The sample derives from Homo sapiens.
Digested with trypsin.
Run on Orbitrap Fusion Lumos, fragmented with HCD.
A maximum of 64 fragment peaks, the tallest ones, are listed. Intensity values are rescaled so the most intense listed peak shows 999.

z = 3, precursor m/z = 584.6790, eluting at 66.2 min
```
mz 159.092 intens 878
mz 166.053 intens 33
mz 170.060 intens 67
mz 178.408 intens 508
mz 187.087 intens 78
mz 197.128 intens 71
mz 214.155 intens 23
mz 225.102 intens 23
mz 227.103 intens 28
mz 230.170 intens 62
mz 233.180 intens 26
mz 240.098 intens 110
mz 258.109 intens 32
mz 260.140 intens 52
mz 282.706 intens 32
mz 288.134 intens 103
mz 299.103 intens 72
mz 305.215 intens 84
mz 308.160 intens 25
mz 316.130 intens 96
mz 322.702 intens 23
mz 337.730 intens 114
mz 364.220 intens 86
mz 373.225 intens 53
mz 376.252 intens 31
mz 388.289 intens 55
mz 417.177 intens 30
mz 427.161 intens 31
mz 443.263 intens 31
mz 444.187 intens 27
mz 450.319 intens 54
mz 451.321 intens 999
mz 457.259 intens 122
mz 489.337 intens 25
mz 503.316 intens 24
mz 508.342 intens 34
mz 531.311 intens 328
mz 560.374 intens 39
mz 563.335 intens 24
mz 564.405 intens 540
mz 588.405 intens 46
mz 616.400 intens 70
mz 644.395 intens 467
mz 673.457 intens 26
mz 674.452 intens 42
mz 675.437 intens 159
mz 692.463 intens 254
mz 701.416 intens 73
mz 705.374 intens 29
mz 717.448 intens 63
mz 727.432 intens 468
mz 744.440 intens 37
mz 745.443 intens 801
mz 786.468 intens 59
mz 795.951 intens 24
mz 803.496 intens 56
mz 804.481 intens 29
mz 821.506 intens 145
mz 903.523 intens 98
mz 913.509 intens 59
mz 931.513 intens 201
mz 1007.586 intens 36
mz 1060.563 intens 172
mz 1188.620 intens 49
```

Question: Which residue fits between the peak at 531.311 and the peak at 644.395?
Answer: Gap of 113.084 observed, consistent with residue mass 113.084 for leucine or isoleucine (L/I).

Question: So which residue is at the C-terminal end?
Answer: Lysine [K].

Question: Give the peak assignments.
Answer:
451.32 → y1 +K(tmtpro)
564.41 → y2 +L
282.71 → y2^2+
692.46 → y3 +Q
821.51 → y4 +E
1007.59 → y5 +W
531.31 → b2 +(tmtpro)-PE
644.40 → b3 +L
745.44 → b4 +T
931.51 → b5 +W
1060.56 → b6 +E
1188.62 → b7 +Q
674.45 → y3-18
675.44 → y3-17
803.50 → y4-18
804.48 → y4-17
727.43 → b4-18
913.51 → b5-18
503.32 → a2
616.40 → a3
717.45 → a4
903.52 → a5
240.10 → int EQ-18
258.11 → int EQ
260.14 → int TW-28
288.13 → int TW
316.13 → int WE
417.18 → int TWE
444.19 → int WEQ
159.09 → Imm-W
305.22 → intact tag

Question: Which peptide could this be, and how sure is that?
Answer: (tmtpro)-PELTWEQLK(tmtpro)
P(correct): 0.99